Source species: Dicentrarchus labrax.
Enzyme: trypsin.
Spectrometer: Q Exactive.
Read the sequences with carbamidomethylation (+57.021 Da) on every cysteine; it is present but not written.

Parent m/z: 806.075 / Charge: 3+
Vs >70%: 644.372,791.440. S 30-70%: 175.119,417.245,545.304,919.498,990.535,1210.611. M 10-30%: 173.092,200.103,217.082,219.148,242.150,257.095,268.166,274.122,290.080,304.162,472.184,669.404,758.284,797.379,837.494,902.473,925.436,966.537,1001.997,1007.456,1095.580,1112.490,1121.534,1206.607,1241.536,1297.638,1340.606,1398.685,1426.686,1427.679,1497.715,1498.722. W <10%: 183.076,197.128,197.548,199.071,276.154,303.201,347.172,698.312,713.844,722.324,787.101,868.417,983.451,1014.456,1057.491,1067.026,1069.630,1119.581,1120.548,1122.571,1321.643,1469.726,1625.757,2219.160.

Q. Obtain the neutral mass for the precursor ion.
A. The neutral mass is 2415.203 Da, from (m/z − 1.00728) × 3.

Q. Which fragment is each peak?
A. 175.119 = y1 +R, 304.162 = y2 +E, 417.245 = y3 +I, 545.304 = y4 +Q, 644.372 = y5 +V, 791.440 = y6 +F, 919.498 = y7 +Q, 990.535 = y8 +A, 1119.581 = y9 +E, 1206.607 = y10 +S, 1321.643 = y11 +D, 1001.997 = y17^2, 1122.571 = y19^2 +LQ, 173.092 = b2 +AT, 669.404 = b6, 837.494 = b8 +PA, 966.537 = b9 +E, 1095.580 = b10 +E, 1210.611 = b11 +D, 1297.638 = b12 +S, 1426.686 = b13 +E, 713.844 = b13^2, 1497.715 = b14 +A, 902.473 = y7-NH3, 268.166 = b3-H2O, 1398.685 = a13, 1469.726 = a14, 199.071 = int SE-H2O, 200.103 = int AQ, 217.082 = int SE, 242.150 = int LQ, 347.172 = int AQF, 1427.679 = b13 isotope, 1498.722 = b14 isotope

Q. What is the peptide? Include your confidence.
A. ATLQVRPAEEDSEAQFVQIER [99%]

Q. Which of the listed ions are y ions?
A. y1, y2, y3, y4, y5, y6, y7, y8, y9, y10, y11, y17 and y19.

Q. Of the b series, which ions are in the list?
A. b2, b6, b8, b9, b10, b11, b12, b13 and b14.

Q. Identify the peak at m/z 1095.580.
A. At m/z 1095.580 the ion is b10, which denotes the first 10 residues (ATLQVRPAEE), charge 1+.

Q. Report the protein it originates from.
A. THAP domain-containing protein 1 (LOC127359749, A0A8C4E9I5), residues 20 to 40.